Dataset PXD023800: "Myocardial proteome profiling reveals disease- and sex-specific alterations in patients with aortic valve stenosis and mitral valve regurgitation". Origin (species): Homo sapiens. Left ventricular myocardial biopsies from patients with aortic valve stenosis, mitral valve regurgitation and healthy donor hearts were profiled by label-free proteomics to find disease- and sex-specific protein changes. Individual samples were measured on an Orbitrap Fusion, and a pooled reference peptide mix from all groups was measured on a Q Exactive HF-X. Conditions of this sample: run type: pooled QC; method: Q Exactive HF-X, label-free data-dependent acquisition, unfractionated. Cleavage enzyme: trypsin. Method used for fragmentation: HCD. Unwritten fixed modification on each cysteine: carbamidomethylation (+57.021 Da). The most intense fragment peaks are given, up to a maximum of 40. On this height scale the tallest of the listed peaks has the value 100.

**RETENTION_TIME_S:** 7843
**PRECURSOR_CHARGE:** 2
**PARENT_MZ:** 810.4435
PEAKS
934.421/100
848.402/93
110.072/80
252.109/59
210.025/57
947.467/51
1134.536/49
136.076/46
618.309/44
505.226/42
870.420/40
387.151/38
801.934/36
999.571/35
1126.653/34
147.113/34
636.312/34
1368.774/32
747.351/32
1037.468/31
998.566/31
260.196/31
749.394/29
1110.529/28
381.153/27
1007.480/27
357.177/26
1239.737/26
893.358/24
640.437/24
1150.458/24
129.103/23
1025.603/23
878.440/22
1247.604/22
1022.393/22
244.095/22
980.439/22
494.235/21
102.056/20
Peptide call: HNELTGDNVGPLILK
How sure: 99%
Other contenders: none close
Monoisotopic mass: 1618.8679 Da; Backbone bonds with an ion: 9 of 14; Source protein: CDGSH iron-sulfur domain-containing protein 2 (CISD2, Q8N5K1); Location: 117-131; Protein's organism: Homo sapiens; Observed mass: 1618.872 Da
Assignments: 102.056 immonium E, 110.072 immonium H, 129.103 y1-H2O, 147.113 y1, 252.109 b2, 260.196 y2, 357.177 internal NEL, 381.153 b3, 494.235 b4, 640.437 y6, 801.934 p-NH3++, 980.439 b9, 1025.603 y10, 1037.468 b10, 1126.653 y11, 1239.737 y12, 1247.604 b12, 1368.774 y13